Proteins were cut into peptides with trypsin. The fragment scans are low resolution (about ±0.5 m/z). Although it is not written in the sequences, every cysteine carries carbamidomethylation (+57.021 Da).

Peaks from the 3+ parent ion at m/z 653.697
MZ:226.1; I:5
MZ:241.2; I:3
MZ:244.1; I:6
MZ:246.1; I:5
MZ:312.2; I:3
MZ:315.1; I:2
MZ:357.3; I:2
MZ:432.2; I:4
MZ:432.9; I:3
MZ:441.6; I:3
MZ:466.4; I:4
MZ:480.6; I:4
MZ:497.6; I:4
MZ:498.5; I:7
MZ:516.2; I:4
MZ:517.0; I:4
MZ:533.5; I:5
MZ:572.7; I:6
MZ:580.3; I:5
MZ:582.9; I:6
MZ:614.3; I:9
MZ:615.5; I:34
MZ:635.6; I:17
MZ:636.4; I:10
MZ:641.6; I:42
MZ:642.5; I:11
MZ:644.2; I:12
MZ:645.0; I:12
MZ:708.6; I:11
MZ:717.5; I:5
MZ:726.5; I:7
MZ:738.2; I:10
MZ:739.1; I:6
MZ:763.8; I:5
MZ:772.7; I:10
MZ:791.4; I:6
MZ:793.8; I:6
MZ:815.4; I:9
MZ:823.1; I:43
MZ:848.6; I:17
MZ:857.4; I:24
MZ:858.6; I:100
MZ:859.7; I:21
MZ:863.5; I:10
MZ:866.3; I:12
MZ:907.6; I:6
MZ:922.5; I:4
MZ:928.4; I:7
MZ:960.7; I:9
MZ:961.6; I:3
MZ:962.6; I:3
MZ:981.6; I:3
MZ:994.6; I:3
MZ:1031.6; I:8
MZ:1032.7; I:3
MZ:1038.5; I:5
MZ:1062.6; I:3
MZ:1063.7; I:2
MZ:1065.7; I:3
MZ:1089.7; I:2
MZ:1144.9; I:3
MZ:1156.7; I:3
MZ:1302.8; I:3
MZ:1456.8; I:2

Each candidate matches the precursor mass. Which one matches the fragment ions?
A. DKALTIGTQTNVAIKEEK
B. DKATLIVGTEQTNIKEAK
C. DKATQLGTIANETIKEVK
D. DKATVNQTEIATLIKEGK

C, sequence DKATQLGTIANETIKEVK. Count of matched b and y ions: 13 for A, 9 for B, 21 for C and 8 for D.

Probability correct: 0.99
Identified fragments:
226.1  b2-18
244.1  b2
246.1  y2
315.1  b3
357.3  y3-18
614.3  y11-18^2
615.5  y17^3
708.6  y13^2
717.5  y6
772.7  y14^2
815.4  b8
823.1  y15^2
848.6  b16-18^2
857.4  b16^2
858.6  y16^2
922.5  y17^2
928.4  b9
960.7  y8
961.6  y8+i
981.6  b10-18
1031.6  y9
1032.7  y9+i
1302.8  y12
1456.8  b14